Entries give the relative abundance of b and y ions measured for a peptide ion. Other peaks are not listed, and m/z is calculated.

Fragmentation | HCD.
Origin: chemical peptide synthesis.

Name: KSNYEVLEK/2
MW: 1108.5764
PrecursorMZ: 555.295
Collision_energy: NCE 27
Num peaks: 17
147.113 34 y1
216.134 6 b2
276.155 20 y2
330.177 2 b3
361.179 2 b6 2+
389.239 16 y3
417.721 1 b7 2+
488.308 15 y4
493.241 2 b4
617.350 9 y5
622.283 9 b5
721.352 19 b6
780.414 12 y6
834.436 26 b7
894.457 28 y7
963.478 34 b8
981.489 100 y8

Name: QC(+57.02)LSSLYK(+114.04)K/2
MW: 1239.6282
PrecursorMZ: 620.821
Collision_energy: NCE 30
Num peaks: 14
147.113 21 y1
289.096 28 b2
389.251 47 y2
402.181 11 b3
547.769 2 b8 2+
552.314 45 y3
556.792 4 y8 2+
665.398 26 y4
752.430 55 y5
839.462 100 y6
852.392 3 b7
952.546 59 y7
1094.530 5 b8
1112.577 12 y8

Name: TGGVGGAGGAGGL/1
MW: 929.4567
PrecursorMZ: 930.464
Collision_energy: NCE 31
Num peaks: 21
159.076 4 b2
189.123 8 y2
216.098 25 b3
246.145 31 y3
315.166 19 b4
317.182 21 y4
372.188 10 b5
374.203 20 y5
429.209 11 b6
431.225 69 y6
500.246 42 b7
502.262 39 y7
557.268 14 b8
559.283 43 y8
614.289 21 b9
616.305 100 y9
685.326 38 b10
715.373 18 y10
742.348 12 b11
772.395 22 y11
799.369 19 b12

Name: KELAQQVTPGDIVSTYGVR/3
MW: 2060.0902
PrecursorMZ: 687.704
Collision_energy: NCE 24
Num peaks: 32
175.119 4 y1
274.187 2 y2
285.666 2 b5 2+
331.209 9 y3
349.695 11 b6 2+
371.229 3 b3
391.214 4 y7 2+
399.229 7 b7 2+
442.266 4 b4
449.753 35 b8 2+
494.272 12 y4
570.325 7 b5
582.306 92 y11 2+
584.304 25 b11 2+
595.320 18 y5
632.830 19 y12 2+
640.846 22 b12 2+
682.352 100 y6
690.380 9 b13 2+
698.383 15 b6
733.896 4 b14 2+
781.420 58 y7
797.452 28 b7
894.504 8 y8
898.499 64 b8
1009.531 5 y9
1052.573 2 b10
1066.553 7 y10
1163.605 37 y11
1167.600 18 b11
1264.653 6 y12
1280.684 7 b12

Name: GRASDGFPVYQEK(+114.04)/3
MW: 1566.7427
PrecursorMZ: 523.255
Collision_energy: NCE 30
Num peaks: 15
261.156 20 y1
341.164 2 y4 2+
346.162 3 b7 2+
390.198 15 y2
394.688 14 b8 2+
439.224 22 y6 2+
487.226 14 b5
518.257 5 y3
544.247 60 b6
681.320 24 y4
691.316 100 b7
780.389 8 y5
877.441 26 y6
887.437 10 b9
1050.500 1 b10

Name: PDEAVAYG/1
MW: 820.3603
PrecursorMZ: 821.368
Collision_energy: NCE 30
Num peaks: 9
213.087 12 b2
239.103 4 y2
310.140 3 y3
342.130 43 b3
409.208 2 y4
413.167 100 b4
512.235 69 b5
583.272 74 b6
746.336 28 b7

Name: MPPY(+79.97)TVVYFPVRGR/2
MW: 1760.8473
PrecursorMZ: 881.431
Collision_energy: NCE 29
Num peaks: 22
175.119 6 y1
229.101 10 b2
232.140 9 y2
326.153 5 b3
388.242 4 y3
497.285 5 y8 2+
569.183 3 b4
584.363 44 y5
597.343 5 y10 2+
670.231 4 b5
731.431 33 y6
767.384 41 y12 2+
769.299 11 b6
815.911 100 y13 2+
868.367 15 b7
894.494 38 y7
993.563 16 y8
1031.431 11 b8
1178.499 4 b9
1193.679 7 y10
1436.709 8 y11
1533.761 18 y12

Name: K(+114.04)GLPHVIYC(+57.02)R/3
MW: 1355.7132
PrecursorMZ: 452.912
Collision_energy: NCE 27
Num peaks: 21
175.119 5 y1
300.167 2 b2
306.152 2 y4 2+
324.185 35 b5 2+
335.150 5 y2
355.686 4 y5 2+
373.719 11 b6 2+
413.251 6 b3
424.216 9 y6 2+
430.261 3 b7 2+
472.742 44 y7 2+
498.213 45 y3
510.303 7 b4
529.284 6 y8 2+
557.795 38 y9 2+
611.297 100 y4
647.362 17 b5
710.365 51 y5
746.431 1 b6
847.424 5 y6
944.477 14 y7

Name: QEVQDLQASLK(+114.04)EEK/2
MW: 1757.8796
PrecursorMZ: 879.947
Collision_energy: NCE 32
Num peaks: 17
147.113 13 y1
258.108 62 b2
276.155 14 y2
357.177 61 b3
405.198 17 y3
485.235 10 b4
600.262 11 b5
647.336 49 y4
713.346 5 b6
760.420 24 y5
847.452 67 y6
918.489 100 y7
1046.548 52 y8
1159.632 52 y9
1274.659 58 y10
1402.717 29 y11
1501.786 20 y12

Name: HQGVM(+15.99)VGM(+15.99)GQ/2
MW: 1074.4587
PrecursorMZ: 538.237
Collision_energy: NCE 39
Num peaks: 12
147.076 100 y1
204.098 44 y2
266.125 44 b2
285.129 43 b5 2+
334.663 13 b6 2+
351.133 12 y3
363.174 27 b7 2+
422.215 35 b4
569.250 67 b5
668.318 21 b6
725.340 63 b7
872.375 14 b8

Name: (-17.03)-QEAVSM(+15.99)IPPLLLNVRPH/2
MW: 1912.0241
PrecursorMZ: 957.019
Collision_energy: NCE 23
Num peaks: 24
253.130 6 y2
409.231 6 y3
411.187 23 b4
498.219 5 b5
508.299 2 y4
578.353 46 y10 2+
622.342 7 y5
634.896 3 y11 2+
645.255 18 b6
708.413 3 y12 2+
735.426 7 y6
751.929 10 y13 2+
758.339 19 b7
801.463 3 y14 2+
836.982 2 y15 2+
848.510 10 y7
1058.647 6 y9
1065.529 2 b10
1155.700 100 y10
1268.784 6 y11
1415.819 1 y12
1502.851 2 y13
1504.808 1 b14
1660.909 3 b15

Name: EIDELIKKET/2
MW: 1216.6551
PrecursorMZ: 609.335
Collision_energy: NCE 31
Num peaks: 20
120.066 21 y1
243.134 39 b2
249.108 9 y2
358.161 84 b3
366.237 6 y6 2+
377.203 72 y3
430.758 19 y7 2+
485.284 8 b8 2+
487.203 36 b4
488.271 57 y8 2+
505.298 100 y4
544.814 24 y9 2+
549.806 42 b9 2+
618.382 61 y5
713.372 6 b6
731.466 40 y6
860.509 28 y7
969.562 10 b8
975.536 90 y8
1098.604 5 b9

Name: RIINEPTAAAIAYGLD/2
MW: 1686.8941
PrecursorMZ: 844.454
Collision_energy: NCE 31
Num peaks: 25
134.045 1 y1
247.129 22 y2
304.150 10 y3
383.277 3 b3
448.253 17 b8 2+
467.214 22 y4
483.772 76 b9 2+
497.319 4 b4
519.291 100 b10 2+
538.251 8 y5
575.833 46 b11 2+
611.351 39 b12 2+
626.362 17 b5
651.335 4 y6
692.883 3 b13 2+
721.394 6 b14 2+
723.415 1 b6
824.462 5 b7
895.500 14 b8
966.537 22 b9
1037.574 92 b10
1150.658 44 b11
1221.695 58 b12
1384.758 12 b13
1441.780 19 b14